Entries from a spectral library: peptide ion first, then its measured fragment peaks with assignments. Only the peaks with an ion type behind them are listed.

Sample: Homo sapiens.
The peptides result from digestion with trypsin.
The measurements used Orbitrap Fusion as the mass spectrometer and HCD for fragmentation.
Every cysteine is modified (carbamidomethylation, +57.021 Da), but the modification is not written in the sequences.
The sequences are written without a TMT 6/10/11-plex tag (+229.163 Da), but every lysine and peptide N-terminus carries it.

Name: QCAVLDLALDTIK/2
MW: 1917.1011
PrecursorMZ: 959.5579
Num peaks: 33
230.17 97 tag ion
330.23 14 a1
358.23 45 b1
376.28 84 y1
489.36 22 y2
490.27 8 a2
518.26 32 b2
561.30 14 a3
589.30 48 b3
590.41 86 y3
660.37 13 a4
688.37 67 b4
705.43 27 y4
771.94 7 y12-H2O++
801.45 35 b5
818.52 22 y5
889.56 26 y6
916.47 100 b6
950.55 33 precursor-H2O++
1002.64 56 y7
1029.56 37 b7
1100.60 36 b8
1117.67 35 y8
1213.68 17 b9
1230.75 40 y9
1328.71 51 b10
1400.86 19 y11
1411.75 9 b11-H2O
1429.76 10 b11
1430.76 11 b11 13C
1542.85 10 b12
1543.86 11 y12-NH3
1560.88 23 y12
Estimated confidence: 99%

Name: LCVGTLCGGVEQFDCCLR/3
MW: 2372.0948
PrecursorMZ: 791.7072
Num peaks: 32
120.08 24 F immonium
133.04 26 C(cam) immonium
175.12 33 y1
230.17 24 tag ion
275.08 34 internal-CGG
343.25 12 b1
448.23 13 y3
503.28 22 b2
602.35 23 b3
608.26 62 y4
659.37 32 b4
723.29 50 y5
732.43 13 a5
742.41 46 b5-H2O
760.42 100 b5
845.52 12 a6
870.36 74 y6
873.51 69 b6
981.39 18 y7-NH3
998.42 54 y7
1033.54 26 b7
1090.56 17 b8
1109.46 14 y8-H2O
1110.44 13 y8-NH3
1127.46 97 y8
1147.58 76 b9
1218.66 10 a10
1246.64 13 b10
1283.55 14 y10
1340.57 39 y11
1375.69 10 b11
1500.60 21 y12
Estimated confidence: 99%

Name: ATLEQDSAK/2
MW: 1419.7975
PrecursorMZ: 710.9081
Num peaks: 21
230.17 100 tag ion
273.21 12 a1
301.21 32 b1
376.28 54 y1
402.25 30 b2
447.31 17 y2
487.34 9 a3
515.34 27 b3
534.34 83 y3
644.38 39 b4
649.37 20 y4
701.90 38 precursor-H2O++
702.40 44 precursor-H2O++ 13C
772.44 17 b5
777.43 30 y5
887.47 75 b6
906.47 27 y6
974.50 13 b7
1019.56 26 y7
1045.54 17 b8
1120.60 40 y8
Estimated confidence: 99%

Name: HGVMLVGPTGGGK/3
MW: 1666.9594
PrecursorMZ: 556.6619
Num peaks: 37
104.05 8 M immonium
110.07 12 H immonium
155.08 11 internal-GP
171.11 11 internal-PT-CO
199.11 10 internal-PT
230.17 30 tag ion
238.12 7 internal-GPT-H2O
256.13 9 internal-GPT
262.16 10 b3++
315.69 11 y5-H2O++
327.68 32 b4++
367.23 12 b1
373.22 23 y6++
376.28 26 y1
384.23 12 b5++
392.73 9 y7-H2O++
401.73 11 y7++
424.25 11 b2
433.30 18 y2
490.32 42 y3
495.32 8 a3
523.32 55 b3
547.34 100 y4
626.37 6 a4
630.38 5 y5-H2O
642.38 25 y12-H2O++
648.39 58 y5
654.36 100 b4
739.45 14 a5
745.44 36 y6
767.44 83 b5
784.45 7 y7-H2O
802.46 47 y7
838.52 10 a6
866.51 40 b6
901.53 8 y8
923.53 30 b7
Estimated confidence: 99%